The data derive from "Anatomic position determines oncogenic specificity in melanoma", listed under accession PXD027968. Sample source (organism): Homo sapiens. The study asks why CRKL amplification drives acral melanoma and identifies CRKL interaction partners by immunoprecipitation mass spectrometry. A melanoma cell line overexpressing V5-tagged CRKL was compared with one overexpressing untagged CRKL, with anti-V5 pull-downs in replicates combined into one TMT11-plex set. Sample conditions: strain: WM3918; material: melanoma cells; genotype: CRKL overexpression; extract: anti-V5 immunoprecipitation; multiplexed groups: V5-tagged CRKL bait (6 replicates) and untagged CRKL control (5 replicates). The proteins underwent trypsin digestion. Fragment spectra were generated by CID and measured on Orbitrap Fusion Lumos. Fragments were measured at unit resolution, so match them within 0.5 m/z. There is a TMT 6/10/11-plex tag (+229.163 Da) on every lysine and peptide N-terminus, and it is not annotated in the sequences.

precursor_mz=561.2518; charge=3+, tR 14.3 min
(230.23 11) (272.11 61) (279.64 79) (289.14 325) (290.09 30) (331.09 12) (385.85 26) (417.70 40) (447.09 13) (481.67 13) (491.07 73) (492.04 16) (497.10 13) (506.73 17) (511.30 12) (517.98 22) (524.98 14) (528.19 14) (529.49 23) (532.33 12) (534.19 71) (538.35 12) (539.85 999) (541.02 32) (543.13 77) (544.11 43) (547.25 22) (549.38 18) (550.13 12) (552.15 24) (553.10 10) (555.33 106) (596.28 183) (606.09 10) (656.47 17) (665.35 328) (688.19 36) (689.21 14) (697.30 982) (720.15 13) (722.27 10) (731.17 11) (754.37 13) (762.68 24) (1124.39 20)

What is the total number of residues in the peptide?
Its length is 12 residues.

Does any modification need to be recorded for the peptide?
Yes, the following: oxidation on M4.

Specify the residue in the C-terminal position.
R, arginine.

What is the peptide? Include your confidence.
RGDM(+15.99)EQNDSDNR
Assignment confidence: high
Runners-up: none found

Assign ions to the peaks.
272.11 is y2-NH3, 279.64 is b3++, 289.14 is y2, 417.70 is b5++, 491.07 is y4, 492.04 is y4 iso1, 555.33 is precursor-H2O+++, 596.28 is b8++, 697.30 is b10++, 1124.39 is y9

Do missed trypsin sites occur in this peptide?
1 missed, following R1.